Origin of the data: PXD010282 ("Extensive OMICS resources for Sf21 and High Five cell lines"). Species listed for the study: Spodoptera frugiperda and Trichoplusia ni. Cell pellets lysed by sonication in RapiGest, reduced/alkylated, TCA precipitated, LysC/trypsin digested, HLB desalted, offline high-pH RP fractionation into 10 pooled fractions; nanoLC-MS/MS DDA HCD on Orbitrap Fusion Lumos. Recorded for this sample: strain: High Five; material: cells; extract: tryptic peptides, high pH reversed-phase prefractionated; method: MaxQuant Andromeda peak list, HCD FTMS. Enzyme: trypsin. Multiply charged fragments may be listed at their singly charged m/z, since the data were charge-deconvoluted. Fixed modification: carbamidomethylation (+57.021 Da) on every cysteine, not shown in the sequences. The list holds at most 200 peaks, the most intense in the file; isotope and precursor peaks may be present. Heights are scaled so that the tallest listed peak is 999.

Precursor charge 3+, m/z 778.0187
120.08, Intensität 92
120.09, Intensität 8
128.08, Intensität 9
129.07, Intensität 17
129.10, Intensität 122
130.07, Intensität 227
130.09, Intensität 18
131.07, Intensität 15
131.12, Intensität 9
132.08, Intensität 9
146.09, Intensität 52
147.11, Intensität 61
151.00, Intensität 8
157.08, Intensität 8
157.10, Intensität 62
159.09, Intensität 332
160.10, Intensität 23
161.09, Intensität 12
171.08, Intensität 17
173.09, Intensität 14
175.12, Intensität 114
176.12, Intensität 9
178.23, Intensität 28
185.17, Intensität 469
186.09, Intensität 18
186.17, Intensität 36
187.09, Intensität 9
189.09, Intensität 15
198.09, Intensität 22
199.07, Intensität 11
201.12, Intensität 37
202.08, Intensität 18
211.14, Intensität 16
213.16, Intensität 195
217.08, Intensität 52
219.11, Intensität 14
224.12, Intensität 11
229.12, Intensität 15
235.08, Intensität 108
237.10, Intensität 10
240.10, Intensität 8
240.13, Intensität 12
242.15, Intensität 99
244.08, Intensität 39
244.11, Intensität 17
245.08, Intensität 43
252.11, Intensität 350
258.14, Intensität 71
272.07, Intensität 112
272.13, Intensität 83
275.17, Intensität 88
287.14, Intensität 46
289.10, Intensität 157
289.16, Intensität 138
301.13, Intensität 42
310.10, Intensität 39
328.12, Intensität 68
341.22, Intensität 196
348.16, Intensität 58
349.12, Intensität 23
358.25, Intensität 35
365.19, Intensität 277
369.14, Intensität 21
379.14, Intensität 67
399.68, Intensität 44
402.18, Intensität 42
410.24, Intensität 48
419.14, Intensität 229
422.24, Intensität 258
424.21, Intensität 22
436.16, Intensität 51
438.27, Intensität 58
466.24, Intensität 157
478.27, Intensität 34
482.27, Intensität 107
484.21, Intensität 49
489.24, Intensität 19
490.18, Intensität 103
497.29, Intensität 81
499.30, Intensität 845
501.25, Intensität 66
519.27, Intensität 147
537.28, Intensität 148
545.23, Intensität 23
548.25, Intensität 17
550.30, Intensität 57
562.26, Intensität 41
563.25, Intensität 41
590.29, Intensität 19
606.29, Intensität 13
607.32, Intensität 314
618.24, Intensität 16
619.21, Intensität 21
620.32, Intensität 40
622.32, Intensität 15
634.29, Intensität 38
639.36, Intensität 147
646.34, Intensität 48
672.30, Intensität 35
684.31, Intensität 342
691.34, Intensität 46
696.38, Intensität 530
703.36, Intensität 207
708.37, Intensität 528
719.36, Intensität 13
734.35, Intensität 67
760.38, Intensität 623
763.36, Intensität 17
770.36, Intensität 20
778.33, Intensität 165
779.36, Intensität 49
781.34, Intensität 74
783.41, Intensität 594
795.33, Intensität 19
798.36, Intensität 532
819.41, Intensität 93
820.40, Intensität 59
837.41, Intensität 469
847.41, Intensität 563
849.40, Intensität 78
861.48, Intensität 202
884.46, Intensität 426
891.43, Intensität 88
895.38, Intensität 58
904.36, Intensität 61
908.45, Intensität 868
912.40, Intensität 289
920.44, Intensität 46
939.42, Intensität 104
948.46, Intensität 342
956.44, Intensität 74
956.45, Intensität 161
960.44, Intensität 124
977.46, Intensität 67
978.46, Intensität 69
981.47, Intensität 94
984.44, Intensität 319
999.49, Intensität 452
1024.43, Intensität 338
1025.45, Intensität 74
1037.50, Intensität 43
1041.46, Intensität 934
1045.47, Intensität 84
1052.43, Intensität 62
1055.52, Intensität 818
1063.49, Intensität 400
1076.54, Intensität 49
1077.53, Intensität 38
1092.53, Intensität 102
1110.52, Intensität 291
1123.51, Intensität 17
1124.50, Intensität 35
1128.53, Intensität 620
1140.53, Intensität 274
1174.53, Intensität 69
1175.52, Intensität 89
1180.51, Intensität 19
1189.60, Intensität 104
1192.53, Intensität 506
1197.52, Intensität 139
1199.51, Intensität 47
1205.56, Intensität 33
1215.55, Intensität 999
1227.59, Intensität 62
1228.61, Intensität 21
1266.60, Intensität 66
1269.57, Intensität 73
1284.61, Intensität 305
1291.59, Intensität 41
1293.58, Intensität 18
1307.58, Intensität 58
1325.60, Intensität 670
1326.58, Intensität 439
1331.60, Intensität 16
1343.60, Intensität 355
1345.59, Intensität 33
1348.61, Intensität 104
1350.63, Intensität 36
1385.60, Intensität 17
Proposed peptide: NHLTAM(+15.99)NWGVEDTSGGM(+15.99)PLNR, probability 0.99
PTMs: oxidation on M6 and oxidation on M17 | Formula: C96H150N30O34S2 | Taxon: Trichoplusia ni | Observed mass: 2331.034 Da | Residues whose order the peaks leave open: N1-H2, P18-L19
Explained peaks: 175.12 [y1]; 289.16 [y2]; 499.30 [y4]; 646.34 [y5]; 703.36 [y6]; 760.38 [y7]; 847.41 [y8]; 424.21 [y8²⁺]; 948.46 [y9]; 1063.49 [y10]; 1192.53 [y11]; 1291.59 [y12]; 252.11 [b2]; 365.19 [b3]; 466.24 [b4]; 537.28 [b5]; 684.31 [b6]; 798.36 [b7]; 399.68 [b7²⁺]; 984.44 [b8]; 1041.46 [b9]; 1140.53 [b10]; 1269.57 [b11]; 272.13 [y2-NH3]; 482.27 [y4-NH3]; 639.36 [y6-CH4SO]; 696.38 [y7-CH4SO]; 783.41 [y8-CH4SO]; 884.46 [y9-CH4SO]; 999.49 [y10-CH4SO]; 1045.47 [y10-H2O]; 1128.53 [y11-CH4SO]; 1227.59 [y12-CH4SO]; 1331.60 [y13-NH3]; 235.08 [b2-NH3]; 519.27 [b5-H2O]; 620.32 [b6-CH4SO]; 734.35 [b7-CH4SO]; 781.34 [b7-NH3]; 920.44 [b8-CH4SO]; 977.46 [b9-CH4SO]; 1024.43 [b9-NH3]; 562.26 [b10-NH3²⁺]; 224.12 [a2]; 770.36 [a7]; 956.44 [a8]; 202.08 [SGG internal]; 349.12 [SGGM(+15.99) internal]; 159.09 [imm W]; 160.10 [imm W iso1]; 176.12 [y1 iso1]; 978.46 [b9-CH4SO iso1]